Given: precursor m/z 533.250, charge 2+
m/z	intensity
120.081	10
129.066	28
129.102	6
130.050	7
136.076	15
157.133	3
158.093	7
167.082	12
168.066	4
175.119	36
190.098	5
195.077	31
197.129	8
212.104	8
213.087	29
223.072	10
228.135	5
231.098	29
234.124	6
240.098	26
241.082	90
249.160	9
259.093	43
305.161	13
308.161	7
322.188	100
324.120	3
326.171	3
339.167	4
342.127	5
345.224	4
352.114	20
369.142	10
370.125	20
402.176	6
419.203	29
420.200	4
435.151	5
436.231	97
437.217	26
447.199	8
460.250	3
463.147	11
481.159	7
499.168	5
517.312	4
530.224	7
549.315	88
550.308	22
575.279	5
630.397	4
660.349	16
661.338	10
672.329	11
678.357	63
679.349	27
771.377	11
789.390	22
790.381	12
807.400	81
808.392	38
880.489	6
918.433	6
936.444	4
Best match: EQ[Deamidated]EEINFR
Match probability: 90%
Theoretical neutral mass: 1064.4775 Da; Matched intensity: 62%; Taxon: Homo sapiens; Precursor neutral mass: 1064.485 Da
Peak labels: immonium F 120.081, y(1)-NH3 158.093, y(1) 175.119, int IN 228.135, a(2) 231.098, b(2)-H2O 241.082, b(2) 259.093, y(2)-NH3 305.161, y(2) 322.188, b(3)-H2O 370.125, y(3)-NH3 419.203, y(3) 436.231, b(4)-H2O 499.168, y(4) 549.315, y(5)-H2O 660.349, y(5) 678.357, y(6)-H2O 789.390, y(6)-NH3 790.381, y(6) 807.400, y(7)-H2O 918.433, y(7) 936.444

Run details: The sample is from Homo sapiens. Proteolysis: trypsin. Frag. method: HCD.